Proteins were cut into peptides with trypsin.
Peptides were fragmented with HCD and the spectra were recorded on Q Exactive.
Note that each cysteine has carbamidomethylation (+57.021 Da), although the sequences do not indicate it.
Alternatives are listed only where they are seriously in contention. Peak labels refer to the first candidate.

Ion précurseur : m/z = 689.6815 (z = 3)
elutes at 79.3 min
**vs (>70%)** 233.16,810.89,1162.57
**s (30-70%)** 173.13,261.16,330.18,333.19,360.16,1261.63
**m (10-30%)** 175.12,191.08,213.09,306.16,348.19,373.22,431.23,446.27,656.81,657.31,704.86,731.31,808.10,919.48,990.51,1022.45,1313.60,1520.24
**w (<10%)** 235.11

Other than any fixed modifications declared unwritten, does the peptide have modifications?
Yes. Reportable: a diglycine remnant of ubiquitin on K13.

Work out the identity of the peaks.
mz,ion
175.12,y1 +R
333.19,y3 +AS
446.27,y4 +I
919.48,y7 +CK[+114.0429]A
990.51,y8 +A
1162.57,y10 +GD
1261.63,y11 +V
704.86,y12(2+) +F
810.89,y14(2+) +PD
261.16,b2 +LF
348.19,b3 +S
330.18,b3-18
233.16,a2
213.09,internal PD
235.11,internal FS
360.16,internal PDF
431.23,internal FSVP

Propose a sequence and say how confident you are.
LFSVPDFVGDACK[+114.0429]AIASR (0.99)

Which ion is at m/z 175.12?
The annotation at m/z 175.12 is y1, which stands for the last residue (R), charge 1+.

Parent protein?
Major vault protein (Mvp, Q9EQK5), residues 561 to 578.